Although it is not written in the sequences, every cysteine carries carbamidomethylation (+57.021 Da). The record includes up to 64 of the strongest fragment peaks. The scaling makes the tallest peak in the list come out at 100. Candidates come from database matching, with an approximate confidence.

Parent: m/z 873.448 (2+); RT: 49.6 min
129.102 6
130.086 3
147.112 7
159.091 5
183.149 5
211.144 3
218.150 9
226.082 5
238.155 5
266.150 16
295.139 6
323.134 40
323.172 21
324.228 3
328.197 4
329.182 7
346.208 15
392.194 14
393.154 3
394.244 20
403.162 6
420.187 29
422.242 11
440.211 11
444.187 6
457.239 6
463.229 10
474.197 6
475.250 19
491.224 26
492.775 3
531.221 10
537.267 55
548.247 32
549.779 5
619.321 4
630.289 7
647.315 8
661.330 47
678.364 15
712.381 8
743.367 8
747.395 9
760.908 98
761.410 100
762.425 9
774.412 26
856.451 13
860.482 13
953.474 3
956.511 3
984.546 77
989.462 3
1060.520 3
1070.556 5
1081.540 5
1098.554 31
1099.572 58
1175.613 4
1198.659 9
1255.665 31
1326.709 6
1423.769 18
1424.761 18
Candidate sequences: {"[Gln->pyro-Glu]-QNPPAGVDPIIWEQAK": 0.99}
PTMs: cyclisation to pyroglutamate on the N-terminus
Chemical formula: C80H120N20O24
Calculated mass: 1744.8784 Da
Matched intensity: 81%
Bonds covered: 13 of 15
Species: Homo sapiens
Explained peaks:
129.102,y1-18
130.086,y1-17
147.112,y1
159.091,Imm-W
183.149,PI-28 internal
211.144,PI internal
218.150,y2
226.082,b2
266.150,PPA internal
295.139,a3
323.134,b3
323.172,PPAG internal
324.228,PII internal
328.197,y3-18
329.182,y3-17
346.208,y3
392.194,a4
403.162,b4-17
420.187,b4
422.242,PPAGV internal
440.211,PAGVD internal
444.187,WEQ internal
457.239,y4-18
463.229,a5
474.197,b5-17
475.250,y4
491.224,b5
492.775,y8^2
531.221,b6-17
537.267,PPAGVD internal
548.247,b6
619.321,a7
630.289,b7-17
647.315,b7
661.330,y5
712.381,y13^2
760.908,y14^2
761.410,y14^2 iso1
774.412,y6
984.546,y8
1099.572,y9
1255.665,y11
1326.709,y12

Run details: The biological source of the sample is Homo sapiens. Note that fragmentation was by HCD.